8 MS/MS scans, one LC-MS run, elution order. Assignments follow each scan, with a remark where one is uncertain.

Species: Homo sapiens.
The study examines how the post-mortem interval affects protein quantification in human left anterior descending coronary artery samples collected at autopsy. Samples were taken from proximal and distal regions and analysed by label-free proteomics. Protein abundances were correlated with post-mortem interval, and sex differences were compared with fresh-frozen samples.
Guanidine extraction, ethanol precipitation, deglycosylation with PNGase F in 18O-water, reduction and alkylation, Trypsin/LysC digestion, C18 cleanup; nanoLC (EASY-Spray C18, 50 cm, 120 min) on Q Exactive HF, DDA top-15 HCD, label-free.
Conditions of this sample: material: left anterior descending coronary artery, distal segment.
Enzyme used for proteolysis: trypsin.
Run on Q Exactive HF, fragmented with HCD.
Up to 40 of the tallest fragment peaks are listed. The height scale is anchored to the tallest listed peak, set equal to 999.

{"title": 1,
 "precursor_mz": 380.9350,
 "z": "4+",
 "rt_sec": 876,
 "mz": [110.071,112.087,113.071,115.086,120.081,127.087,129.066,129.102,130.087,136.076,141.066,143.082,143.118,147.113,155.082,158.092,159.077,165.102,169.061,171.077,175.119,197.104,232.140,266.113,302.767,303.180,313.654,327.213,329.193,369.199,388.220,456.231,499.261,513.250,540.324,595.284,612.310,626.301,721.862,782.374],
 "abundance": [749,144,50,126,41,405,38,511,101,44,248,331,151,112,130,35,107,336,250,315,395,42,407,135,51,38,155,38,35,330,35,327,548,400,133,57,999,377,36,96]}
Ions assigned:
y1 +R	175.12
y2 +G	232.14
y3 +H	369.20
y4 +S	456.23
y5 +G	513.25
y6 +P(ox)	626.30
y6(2+)	313.65
y1-NH3	158.09
b2-H2O	169.06
b3-H2O	266.11
a2	159.08
int. GP-CO	127.09
int. P(ox)G-CO	143.08
int. GP	155.08
int. P(ox)G	171.08
int. GLR	327.21
int. P(ox)GLRGD	612.31
immonium H	110.07
immonium R-NH3	112.09
Putative peptide: EGPP(ox)GLRGDP(ox)GSHGR
Probability: 40%
Observed mass: 1519.711 Da

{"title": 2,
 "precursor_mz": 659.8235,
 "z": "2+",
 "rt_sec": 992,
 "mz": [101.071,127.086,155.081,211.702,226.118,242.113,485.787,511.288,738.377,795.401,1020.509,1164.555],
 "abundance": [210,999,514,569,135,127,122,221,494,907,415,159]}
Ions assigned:
y5	511.29
y8 +P(ox)GG	738.38
y9 +G	795.40
y11 +PQ	1020.51
y13 +SG	1164.56
b2 +GP	155.08
b3 +S	242.11
a2	127.09
int. PQ	226.12
immonium Q	101.07
Putative peptide: GPSGPQGP(ox)GGPP(ox)GPK
Probability: 35%
Observed mass: 1317.632 Da

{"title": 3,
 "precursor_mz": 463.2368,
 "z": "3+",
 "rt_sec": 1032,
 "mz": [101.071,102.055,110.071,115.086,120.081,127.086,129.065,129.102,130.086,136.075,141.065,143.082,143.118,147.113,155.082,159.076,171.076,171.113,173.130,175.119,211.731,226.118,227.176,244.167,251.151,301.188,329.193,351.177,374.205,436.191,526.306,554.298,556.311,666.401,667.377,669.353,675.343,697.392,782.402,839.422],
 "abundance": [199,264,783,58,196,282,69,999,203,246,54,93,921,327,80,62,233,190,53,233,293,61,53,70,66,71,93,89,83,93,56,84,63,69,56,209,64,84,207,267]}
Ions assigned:
y1 +K	147.11
y2 +P	244.17
y3 +G	301.19
y6 +GPT	556.31
y7 +P(ox)	669.35
y8 +P(ox)	782.40
y9 +G	839.42
b2 +GL	171.11
y1-H2O	129.10
y1-NH3	130.09
b8-H2O(2+)	351.18
a2	143.12
int. GA-CO	101.07
int. GP-CO	127.09
int. GA	129.07
int. TG-H2O	141.07
int. P(ox)G-CO	143.08
int. GP	155.08
int. TG	159.08
int. P(ox)G	171.08
int. P(ox)GAHG	436.19
immonium H	110.07
Putative peptide: GLP(ox)GAHGP(ox)P(ox)GPTGPK
Probability: 70%
Observed mass: 1386.689 Da

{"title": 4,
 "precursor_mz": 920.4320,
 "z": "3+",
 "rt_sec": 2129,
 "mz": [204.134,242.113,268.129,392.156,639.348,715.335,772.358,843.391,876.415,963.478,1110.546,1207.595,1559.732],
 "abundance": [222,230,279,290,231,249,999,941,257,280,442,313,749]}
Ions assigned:
y7	715.34
y8 +G	772.36
y9 +A	843.39
y12 +PGL	1110.55
y13 +P	1207.60
int. GPP(ox)	268.13
Putative peptide: QGP(ox)SGASGERGPP(ox)GPMGPPGLAGPP(ox)GESGR
Probability: 10%
Other contenders: QGPSGASGERGPP(ox)GP(ox)MGPPGLAGPP(ox)GESGR (10%); QGPSGASGERGP(ox)P(ox)GPMGPPGLAGPP(ox)GESGR (10%); QGPSGASGERGPP(ox)GPM(ox)GPPGLAGPP(ox)GESGR (5%)
The fragments leave the site open.
Observed mass: 2758.274 Da

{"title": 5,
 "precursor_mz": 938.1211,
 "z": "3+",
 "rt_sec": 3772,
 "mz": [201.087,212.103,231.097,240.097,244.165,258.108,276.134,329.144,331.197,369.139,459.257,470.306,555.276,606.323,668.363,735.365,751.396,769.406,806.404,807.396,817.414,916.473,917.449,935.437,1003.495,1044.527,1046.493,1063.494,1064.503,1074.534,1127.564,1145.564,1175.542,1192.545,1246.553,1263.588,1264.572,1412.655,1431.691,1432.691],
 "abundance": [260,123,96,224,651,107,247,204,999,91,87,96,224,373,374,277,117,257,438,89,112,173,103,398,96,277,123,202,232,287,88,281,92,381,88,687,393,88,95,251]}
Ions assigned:
y2 +PK	244.17
y3 +S	331.20
y4 +Q	459.26
y5 +F	606.32
y6 +E	735.37
y7 +A	806.40
y8 +E	935.44
y9 +Q	1063.49
y10 +E	1192.55
y11 +A	1263.59
b5	555.28
b6 +I	668.36
b7 +T	769.41
b8 +F	916.47
b9 +Q	1044.53
b10 +T	1145.56
y9-NH3	1046.49
y11-NH3	1246.55
b7-H2O	751.40
b10-H2O	1127.56
int. AE	201.09
int. TE	231.10
int. EQ-H2O	240.10
int. EQ	258.11
int. FQ	276.13
int. AEQ	329.14
y9 M+1	1064.50
Putative peptide: LPTQN(deam)ITFQTESSVAEQEAEFQSPK isolated at M+2
Probability: 70%
Other contenders: LPTQ(deam)NITFQTESSVAEQEAEFQSPK isolated at M+2 (20%)
Protein's organism: Homo sapiens
Observed mass: 2811.341 Da (M+2 peak)

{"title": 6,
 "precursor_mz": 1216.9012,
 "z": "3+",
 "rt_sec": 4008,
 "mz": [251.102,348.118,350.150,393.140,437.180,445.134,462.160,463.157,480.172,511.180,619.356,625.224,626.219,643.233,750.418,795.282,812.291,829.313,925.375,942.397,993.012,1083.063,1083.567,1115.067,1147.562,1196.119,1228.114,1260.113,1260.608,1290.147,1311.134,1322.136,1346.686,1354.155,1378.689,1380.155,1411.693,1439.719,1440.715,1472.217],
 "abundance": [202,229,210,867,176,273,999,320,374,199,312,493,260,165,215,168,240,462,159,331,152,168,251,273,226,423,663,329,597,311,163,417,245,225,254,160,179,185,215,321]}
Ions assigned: no assignments
Putative peptide: none found
Observed mass: 3647.682 Da

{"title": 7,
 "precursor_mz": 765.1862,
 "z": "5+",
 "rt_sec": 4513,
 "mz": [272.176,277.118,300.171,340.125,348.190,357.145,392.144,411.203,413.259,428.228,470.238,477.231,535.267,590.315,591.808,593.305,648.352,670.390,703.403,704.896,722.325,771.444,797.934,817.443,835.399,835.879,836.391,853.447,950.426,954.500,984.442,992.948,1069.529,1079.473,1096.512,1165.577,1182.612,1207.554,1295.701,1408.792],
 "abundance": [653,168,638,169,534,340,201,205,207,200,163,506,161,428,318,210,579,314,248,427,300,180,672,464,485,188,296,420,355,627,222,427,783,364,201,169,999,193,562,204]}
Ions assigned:
y3 +NSK	348.19
y4 +E	477.23
y5 +L	590.32
y6 +L	703.40
y7 +N	817.44
y8 +H	954.50
y9 +D	1069.53
y9(2+)	535.27
y10 +L	1182.61
y10(2+)	591.81
y11 +I	1295.70
y11(2+)	648.35
y12 +L	1408.79
y12(2+)	704.90
y13(2+) +W	797.93
b3 +NNQ	357.15
b4 +I	470.24
b6 +DH	722.33
b7 +I	835.40
b8 +D	950.43
b9 +E	1079.47
b10 +K	1207.55
b17(2+)	992.95
y10-NH3	1165.58
y14-NH3(2+)	853.45
b3-NH3	340.13
b17-NH3(2+)	984.44
int. WL-CO	272.18
int. FE	277.12
int. WL	300.17
int. FEN(deam)	392.14
int. LQW	428.23
Putative peptide: NNQIDHIDEKAFEN(deam)VTDLQWLILDHNLLENSK isolated at M+2
Probability: 70%
Other contenders: NNQIDHIDEKAFENVTDLQWLILDHNLLENSK isolated at M+3 (15%)
A deamidated peptide is hard to tell from a heavier isotope of the unmodified one.
Protein's organism: Homo sapiens
Observed mass: 3820.895 Da (M+2 peak)

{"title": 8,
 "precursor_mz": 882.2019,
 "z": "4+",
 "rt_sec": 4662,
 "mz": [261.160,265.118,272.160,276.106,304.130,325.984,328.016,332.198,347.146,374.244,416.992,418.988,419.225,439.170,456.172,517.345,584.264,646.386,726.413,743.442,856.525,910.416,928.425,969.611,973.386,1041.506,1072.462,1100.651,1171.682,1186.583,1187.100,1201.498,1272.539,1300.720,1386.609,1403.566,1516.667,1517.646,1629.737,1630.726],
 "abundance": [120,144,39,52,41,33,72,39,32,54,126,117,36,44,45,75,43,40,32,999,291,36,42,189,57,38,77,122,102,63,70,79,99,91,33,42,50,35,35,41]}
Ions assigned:
y4	517.35
y5 +E	646.39
y6 +P	743.44
y7 +L	856.53
y8 +L	969.61
y9 +M	1100.65
y10 +A	1171.68
y11 +E	1300.72
y20(2+)	1186.58
b2 +YT	265.12
y6-NH3	726.41
b3-H2O	304.13
int. LF	261.16
int. SAL	272.16
int. ALF	332.20
int. LFI	374.24
int. PDQD	456.17
int. PDQDK	584.26
Putative peptide: YTGNASALFILPDQDKMEEVEAMLLPETLKR isolated at M+3
Probability: 60%
Other contenders: YTGN(deam)ASALFILPDQDKMEEVEAMLLPETLKR isolated at M+2 (25%); YTGNASALFILPDQ(deam)DKMEEVEAMLLPETLKR isolated at M+2 (5%)
A deamidated peptide is hard to tell from a heavier isotope of the unmodified one.
Protein's organism: Homo sapiens
Observed mass: 3524.778 Da (M+3 peak)